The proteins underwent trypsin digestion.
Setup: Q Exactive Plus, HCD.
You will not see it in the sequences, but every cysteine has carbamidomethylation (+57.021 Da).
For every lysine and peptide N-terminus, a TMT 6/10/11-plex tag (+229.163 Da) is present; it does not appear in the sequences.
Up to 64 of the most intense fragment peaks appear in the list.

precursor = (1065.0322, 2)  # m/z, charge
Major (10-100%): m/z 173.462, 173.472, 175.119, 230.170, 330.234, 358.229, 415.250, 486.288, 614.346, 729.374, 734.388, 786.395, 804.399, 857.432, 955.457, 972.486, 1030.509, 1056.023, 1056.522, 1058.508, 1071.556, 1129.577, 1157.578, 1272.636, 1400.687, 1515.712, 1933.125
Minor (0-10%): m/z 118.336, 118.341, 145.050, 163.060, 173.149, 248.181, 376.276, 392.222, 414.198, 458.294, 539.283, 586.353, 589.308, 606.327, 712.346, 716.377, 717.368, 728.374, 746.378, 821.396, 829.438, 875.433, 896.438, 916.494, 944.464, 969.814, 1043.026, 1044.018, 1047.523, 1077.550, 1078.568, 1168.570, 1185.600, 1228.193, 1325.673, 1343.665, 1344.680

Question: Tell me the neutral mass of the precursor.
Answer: 2128.050 Da; that is (m/z − 1.00728) times 2.

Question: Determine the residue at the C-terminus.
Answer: Residue: arginine (R).

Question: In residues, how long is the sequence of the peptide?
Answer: Its length is 21 residues.

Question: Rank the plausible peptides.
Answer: QGAQDGASNVPASGAGATNAR
Confidence in the match: 99%

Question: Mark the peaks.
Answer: 175.119 y(1), 230.170 tag ion, 330.234 a(1), 358.229 b(1), 415.250 b(2), 458.294 a(3), 486.288 b(3), 586.353 a(4), 589.308 y(6), 614.346 b(4), 712.346 b(5)-NH3, 717.368 y(8), 729.374 b(5), 786.395 b(6), 804.399 y(9), 829.438 a(7), 857.432 b(7), 875.433 y(10), 944.464 b(8), 955.457 y(11)-NH3, 972.486 y(11), 1030.509 a(9), 1056.023 p-H2O++, 1056.522 p-NH3++, 1058.508 b(9), 1071.556 y(12), 1129.577 a(10), 1157.578 b(10), 1168.570 y(13)-NH3, 1185.600 y(13), 1272.636 y(14), 1325.673 b(12), 1343.665 y(15), 1400.687 y(16), 1515.712 y(17)

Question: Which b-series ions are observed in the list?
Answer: b1, b2, b3, b4, b5, b6, b7, b8, b9, b10 and b12.